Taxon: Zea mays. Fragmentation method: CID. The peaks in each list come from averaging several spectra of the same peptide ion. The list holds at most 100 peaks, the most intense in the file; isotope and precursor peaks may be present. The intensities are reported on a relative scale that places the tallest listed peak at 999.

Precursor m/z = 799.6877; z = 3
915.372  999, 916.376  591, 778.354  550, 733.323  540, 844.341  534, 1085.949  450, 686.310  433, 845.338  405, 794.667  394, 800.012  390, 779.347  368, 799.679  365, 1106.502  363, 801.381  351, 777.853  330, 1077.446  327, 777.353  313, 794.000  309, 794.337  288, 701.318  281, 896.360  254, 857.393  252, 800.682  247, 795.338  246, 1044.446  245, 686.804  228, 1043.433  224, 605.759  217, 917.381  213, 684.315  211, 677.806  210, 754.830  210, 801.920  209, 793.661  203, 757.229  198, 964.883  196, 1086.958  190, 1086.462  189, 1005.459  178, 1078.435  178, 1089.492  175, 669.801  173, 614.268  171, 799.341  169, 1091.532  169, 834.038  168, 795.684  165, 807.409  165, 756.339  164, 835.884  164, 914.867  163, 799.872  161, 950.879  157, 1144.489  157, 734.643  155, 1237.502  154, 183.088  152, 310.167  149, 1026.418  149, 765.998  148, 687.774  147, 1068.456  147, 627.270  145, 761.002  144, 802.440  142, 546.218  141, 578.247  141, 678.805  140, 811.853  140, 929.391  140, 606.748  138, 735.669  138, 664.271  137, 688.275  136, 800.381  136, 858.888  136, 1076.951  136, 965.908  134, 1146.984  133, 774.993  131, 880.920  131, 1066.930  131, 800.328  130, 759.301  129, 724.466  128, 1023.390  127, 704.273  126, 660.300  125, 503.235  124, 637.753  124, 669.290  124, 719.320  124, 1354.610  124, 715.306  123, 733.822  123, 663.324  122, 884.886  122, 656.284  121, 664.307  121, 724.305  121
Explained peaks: 503.235: b8 2+, 627.270: b10 2+, 637.753: y11-NH3 2+, 669.290: b11-NH3 2+, 669.801: b11-NH3 2+ M+1, 677.806: b11 2+, 684.315: y6, 687.774: y12-H2O 2+, 688.275: y12-H2O 2+ M+1, 733.323: b12-NH3 2+, 733.822: b12-NH3 2+ M+1, 777.353: b13 2+, 777.853: b13 2+ M+1, 778.354: precursor-CH4SO 3+, 793.661: precursor-H2O 3+, 794.000: precursor-H2O 3+ M+1, 794.337: precursor-H2O 3+ M+2, 794.667: precursor-H2O 3+ M+3, 799.679: precursor 3+, 800.012: precursor 3+ M+1, 801.381: b7-H2O, 844.341: y7, 845.338: y7 M+1, 857.393: b14 2+, 915.372: y8, 916.376: y8 M+1, 917.381: y8 M+2, 1005.459: b8, 1026.418: y9-NH3, 1043.433: y9, 1044.446: y9 M+1, 1066.930: b18-NH3 2+, 1076.951: y18-NH3 2+, 1077.446: y18-NH3 2+ M+1, 1089.492: b9-NH3, 1106.502: b9, 1144.489: y10, 1354.610: b11
Peptide call: NLLEHPDWTM(ox)TQAC(cam)ADSYTK
How sure: 90%
Next best: -
Molecular formula: C102H153N27O36S2
Calculated mass: 2396.0413 Da
Matched intensity: 50%
Cleavages seen: 7 of 19
Order not shown by the fragments: N1-W8, A15-K20